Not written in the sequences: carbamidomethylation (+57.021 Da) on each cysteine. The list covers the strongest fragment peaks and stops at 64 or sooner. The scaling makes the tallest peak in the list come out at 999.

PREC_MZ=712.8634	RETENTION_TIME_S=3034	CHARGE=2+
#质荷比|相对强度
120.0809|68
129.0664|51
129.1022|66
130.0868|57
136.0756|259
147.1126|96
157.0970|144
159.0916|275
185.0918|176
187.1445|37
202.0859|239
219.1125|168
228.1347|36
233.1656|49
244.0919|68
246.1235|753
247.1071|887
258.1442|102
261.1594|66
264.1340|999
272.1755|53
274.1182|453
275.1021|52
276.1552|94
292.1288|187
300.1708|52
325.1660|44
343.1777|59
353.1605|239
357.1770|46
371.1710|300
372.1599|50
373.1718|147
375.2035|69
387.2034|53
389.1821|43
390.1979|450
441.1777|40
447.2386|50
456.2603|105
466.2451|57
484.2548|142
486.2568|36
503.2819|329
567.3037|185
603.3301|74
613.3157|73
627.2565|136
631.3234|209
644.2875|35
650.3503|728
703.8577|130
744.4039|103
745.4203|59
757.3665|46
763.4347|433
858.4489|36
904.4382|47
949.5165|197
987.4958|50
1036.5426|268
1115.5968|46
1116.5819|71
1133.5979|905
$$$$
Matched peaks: 120.0809 (imm. F); 129.1022 (y1-H2O); 130.0868 (y1-NH3); 136.0756 (imm. Y); 147.1126 (y1); 157.0970 (internal PS-CO); 159.0916 (imm. W); 185.0918 (internal PS); 228.1347 (internal IN); 233.1656 (internal IF-CO); 244.0919 (internal NE); 258.1442 (y2-H2O); 261.1594 (internal IF); 264.1340 (a2); 272.1755 (internal WI-CO); 274.1182 (b2-H2O); 275.1021 (b2-NH3); 276.1552 (y2); 292.1288 (b2); 300.1708 (internal WI); 357.1770 (internal INE); 371.1710 (b3-H2O); 373.1718 (y3-NH3); 375.2035 (internal FIN); 387.2034 (internal SWI); 389.1821 (b3); 390.1979 (y3); 447.2386 (internal WIF); 484.2548 (internal PSWI); 486.2568 (y4-NH3); 503.2819 (y4); 567.3037 (y9++); 631.3234 (internal PSWIF); 644.2875 (b5-H2O); 650.3503 (y5); 703.8577 (prec-H2O++); 744.4039 (internal PSWIFI); 745.4203 (y6-H2O); 757.3665 (b6-H2O); 763.4347 (y6); 904.4382 (b7-H2O); 949.5165 (y7); 1036.5426 (y8); 1115.5968 (y9-H2O); 1133.5979 (y9)
Potential peptides: {"QYPSWIFINEK": "99%"}
Error: -0.9 ppm
Share of listed intensity explained: 73%
Backbone bonds with an ion: 9 of 10
Protein match: Ras association domain-containing protein 6 (RASSF6, Q6ZTQ3)
Protein positions: 39-49
Measured neutral mass: 1423.712 Da
Order taken from the database: Q1-Y2

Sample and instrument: The sample analysed here came from Homo sapiens. Note that fragmentation was by HCD.